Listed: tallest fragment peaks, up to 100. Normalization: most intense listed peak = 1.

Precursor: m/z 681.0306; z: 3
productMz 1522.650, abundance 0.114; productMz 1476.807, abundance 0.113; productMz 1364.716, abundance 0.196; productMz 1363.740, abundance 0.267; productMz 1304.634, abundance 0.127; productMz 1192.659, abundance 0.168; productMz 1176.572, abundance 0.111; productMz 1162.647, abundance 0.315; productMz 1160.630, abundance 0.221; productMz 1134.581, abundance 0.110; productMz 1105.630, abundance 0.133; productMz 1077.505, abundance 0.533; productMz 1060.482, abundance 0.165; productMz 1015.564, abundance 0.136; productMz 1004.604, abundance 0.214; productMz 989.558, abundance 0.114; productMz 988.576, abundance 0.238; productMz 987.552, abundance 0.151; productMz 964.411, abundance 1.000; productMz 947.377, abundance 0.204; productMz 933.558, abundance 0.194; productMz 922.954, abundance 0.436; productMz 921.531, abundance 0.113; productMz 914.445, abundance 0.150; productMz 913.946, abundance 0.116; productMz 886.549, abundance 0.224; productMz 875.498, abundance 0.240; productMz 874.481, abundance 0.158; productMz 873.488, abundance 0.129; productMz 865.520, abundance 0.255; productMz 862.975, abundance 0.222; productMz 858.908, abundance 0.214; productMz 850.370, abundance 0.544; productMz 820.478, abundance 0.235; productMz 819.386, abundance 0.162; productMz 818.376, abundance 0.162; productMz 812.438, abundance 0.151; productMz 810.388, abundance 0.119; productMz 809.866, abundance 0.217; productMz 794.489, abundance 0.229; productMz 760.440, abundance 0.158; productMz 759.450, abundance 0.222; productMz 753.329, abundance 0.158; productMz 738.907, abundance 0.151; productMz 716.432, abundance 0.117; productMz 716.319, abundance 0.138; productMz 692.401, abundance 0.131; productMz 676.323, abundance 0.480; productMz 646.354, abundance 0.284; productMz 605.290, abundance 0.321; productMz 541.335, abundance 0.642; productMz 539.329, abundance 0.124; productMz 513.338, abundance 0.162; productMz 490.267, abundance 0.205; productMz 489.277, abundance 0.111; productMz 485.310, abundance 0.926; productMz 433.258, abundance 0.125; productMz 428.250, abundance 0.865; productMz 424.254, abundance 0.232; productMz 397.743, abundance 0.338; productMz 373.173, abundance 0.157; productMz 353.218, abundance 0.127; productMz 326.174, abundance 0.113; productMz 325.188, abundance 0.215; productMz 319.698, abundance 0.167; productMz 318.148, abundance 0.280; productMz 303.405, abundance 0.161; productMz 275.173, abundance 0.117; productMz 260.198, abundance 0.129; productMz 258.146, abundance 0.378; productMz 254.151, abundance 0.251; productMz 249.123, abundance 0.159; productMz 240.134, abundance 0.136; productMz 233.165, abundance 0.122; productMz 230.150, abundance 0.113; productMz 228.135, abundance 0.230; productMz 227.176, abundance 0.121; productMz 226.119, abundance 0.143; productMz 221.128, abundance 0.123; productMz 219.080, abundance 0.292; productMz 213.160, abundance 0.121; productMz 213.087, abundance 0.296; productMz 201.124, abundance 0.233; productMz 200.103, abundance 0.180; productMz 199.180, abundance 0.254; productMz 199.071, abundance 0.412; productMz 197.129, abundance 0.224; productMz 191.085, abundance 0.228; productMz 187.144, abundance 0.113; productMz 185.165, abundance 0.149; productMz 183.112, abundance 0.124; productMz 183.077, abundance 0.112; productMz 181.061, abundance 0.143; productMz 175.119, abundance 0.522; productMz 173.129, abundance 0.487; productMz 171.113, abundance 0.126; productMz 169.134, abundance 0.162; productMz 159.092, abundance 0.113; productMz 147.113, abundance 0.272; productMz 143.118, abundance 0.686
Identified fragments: 147.113: y1 +K; 275.173: y3 +GA; 490.267: y5 +NT; 605.290: y6 +D; 676.323: y7 +A; 850.370: y8 +C[Propionamide]; 964.411: y9 +N; 1077.505: y10 +I; 1176.572: y11 +V; 1304.634: y13 +GA; 171.113: b1 +[Carbamidomethyl]-I; 258.146: b2 +S; 428.250: b4 +LG; 541.335: b5 +L; 794.489: b8 +PVG; 865.520: b9 +A; 201.124: y2-17; 947.377: y9-17; 1060.482: y10-17; 240.134: b2-18; 353.218: b3-18; 143.118: a1; 230.150: a2; 513.338: a5; 228.135: VGA internal; 254.151: PVG internal; 325.188: PVGA internal; 424.254: PVGAV internal
Putative IDs: {"[Carbamidomethyl]-ISLGLPVGAVINC[Propionamide]ADNTGAK": "probable"}
Chemical formula: C87H149N25O29S; Monoisotopic mass: 2040.0674 Da; Matched intensity: 38%; Bonds covered: 15 of 19; From protein: Large ribosomal subunit protein uL14 (RPL23, P62829); Protein positions: 16-35; Order not shown by the fragments: L3-G4, P6-V7, N16-T17, G18-A19

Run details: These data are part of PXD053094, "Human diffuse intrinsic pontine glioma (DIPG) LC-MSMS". Sample origin: Homo sapiens. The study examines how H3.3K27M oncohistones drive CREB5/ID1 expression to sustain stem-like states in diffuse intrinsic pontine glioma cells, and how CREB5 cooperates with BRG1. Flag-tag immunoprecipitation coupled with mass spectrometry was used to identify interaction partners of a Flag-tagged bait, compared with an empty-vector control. Conditions of this sample: material: anti-Flag immunoprecipitate from whole-cell lysate; extract: Flag affinity pull-down, SDS-PAGE gel bands. Digested with trypsin. Fragmentation: HCD; instrument: Q Exactive HF.